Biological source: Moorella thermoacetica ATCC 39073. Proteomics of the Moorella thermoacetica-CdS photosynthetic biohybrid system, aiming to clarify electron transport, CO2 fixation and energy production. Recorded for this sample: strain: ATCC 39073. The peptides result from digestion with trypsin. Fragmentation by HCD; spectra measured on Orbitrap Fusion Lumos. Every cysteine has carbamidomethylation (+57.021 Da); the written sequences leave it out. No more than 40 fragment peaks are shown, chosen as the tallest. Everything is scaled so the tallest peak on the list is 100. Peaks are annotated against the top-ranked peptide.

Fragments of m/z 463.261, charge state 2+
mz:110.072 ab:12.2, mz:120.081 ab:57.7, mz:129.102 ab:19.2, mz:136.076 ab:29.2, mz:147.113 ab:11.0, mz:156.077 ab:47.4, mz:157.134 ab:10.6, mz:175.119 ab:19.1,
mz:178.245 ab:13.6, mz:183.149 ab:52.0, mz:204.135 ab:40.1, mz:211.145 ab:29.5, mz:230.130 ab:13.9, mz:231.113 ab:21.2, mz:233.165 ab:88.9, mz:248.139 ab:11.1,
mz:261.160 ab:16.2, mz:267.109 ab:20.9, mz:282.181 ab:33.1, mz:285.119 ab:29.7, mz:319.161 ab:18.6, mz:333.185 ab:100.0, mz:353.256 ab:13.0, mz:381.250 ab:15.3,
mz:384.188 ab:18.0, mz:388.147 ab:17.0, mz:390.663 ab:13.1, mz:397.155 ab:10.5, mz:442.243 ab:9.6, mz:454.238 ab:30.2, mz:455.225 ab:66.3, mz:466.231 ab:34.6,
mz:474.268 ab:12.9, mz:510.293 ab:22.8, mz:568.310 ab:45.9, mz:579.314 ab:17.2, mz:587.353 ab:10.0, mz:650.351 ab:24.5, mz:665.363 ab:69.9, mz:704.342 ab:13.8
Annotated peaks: 110.072 is immonium H | 120.081 is immonium F | 156.077 is y1 | 183.149 is int(PL-CO) | 211.145 is int(PL) | 233.165 is a2 | 261.160 is b2 | 267.109 is y2-H2O | 282.181 is int(PLA) | 285.119 is y2 | 333.185 is y6(2+) | 381.250 is int(PLAV) | 384.188 is y3 | 455.225 is y4 | 510.293 is int(PLAVE) | 568.310 is y5 | 665.363 is y6
Putative IDs:
1) LFPLAVEH [99%]
PTMs: none | Bond coverage: 6 of 7 | Observed mass: 924.507 Da | Stretches of unproven order: L1-F2